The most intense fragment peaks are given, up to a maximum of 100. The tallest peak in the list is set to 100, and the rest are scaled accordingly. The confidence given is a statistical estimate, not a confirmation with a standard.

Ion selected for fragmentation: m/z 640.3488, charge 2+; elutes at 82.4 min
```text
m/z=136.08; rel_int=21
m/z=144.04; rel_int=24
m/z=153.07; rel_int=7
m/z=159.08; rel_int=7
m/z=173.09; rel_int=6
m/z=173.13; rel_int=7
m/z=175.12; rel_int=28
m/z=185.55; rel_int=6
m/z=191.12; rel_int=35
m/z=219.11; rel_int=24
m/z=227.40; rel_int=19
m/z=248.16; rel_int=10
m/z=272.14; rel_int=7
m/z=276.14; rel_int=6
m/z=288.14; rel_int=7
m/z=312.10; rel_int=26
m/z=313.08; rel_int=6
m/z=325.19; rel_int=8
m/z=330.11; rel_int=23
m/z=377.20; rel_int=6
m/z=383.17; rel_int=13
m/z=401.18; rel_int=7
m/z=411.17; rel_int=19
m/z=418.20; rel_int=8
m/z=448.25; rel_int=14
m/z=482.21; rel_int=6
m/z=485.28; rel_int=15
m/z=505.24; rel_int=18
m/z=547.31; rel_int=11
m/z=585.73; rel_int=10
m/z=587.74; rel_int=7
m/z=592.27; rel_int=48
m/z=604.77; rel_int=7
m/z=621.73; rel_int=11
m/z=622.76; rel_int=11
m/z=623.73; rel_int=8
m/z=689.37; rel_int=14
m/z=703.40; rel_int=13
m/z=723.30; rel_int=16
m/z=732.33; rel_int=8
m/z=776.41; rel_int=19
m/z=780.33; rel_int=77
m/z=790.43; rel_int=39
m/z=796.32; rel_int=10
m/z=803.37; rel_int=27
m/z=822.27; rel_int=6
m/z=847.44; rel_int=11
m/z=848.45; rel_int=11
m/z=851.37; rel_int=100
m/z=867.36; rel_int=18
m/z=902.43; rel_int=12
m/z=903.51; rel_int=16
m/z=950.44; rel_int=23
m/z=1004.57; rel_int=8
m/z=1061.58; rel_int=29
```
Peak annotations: 248.16 y2 +TK, 377.20 y3 +E, 448.25 y4 +A, 547.31 y5 +V, 703.40 y7 +GV, 790.43 y8 +S, 903.51 y9 +L, 1004.57 y10 +T, 1061.58 y11 +G, 219.11 b2 +FA, 276.14 b3 +G, 191.12 a2
Call: FAGTLSGVVAETK
Confidence: 0.99
Modifications: none
Chemical formula: C57H94N14O19
Calculated monoisotopic mass: 1278.6820 Da
Intensity explained: 22%
Bonds covered: 9 of 12
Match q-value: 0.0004
Protein match: Bacterocin transport accessory protein (bta, A0A0H2ZQB3)
Location: 44-56
Protein's organism: Streptococcus pneumoniae
Order not fixed by the main ion series: F1-A2, G7-V8, T12-K13

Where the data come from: Sample species: Streptococcus pneumoniae D39. Sample conditions: strain: D39; material: cell lysate; medium: C+Y medium; time: exponential phase (OD600 0.2); extract: GFP-Trap pull-down. Digestion: trypsin. Data acquired on Orbitrap Exploris 480.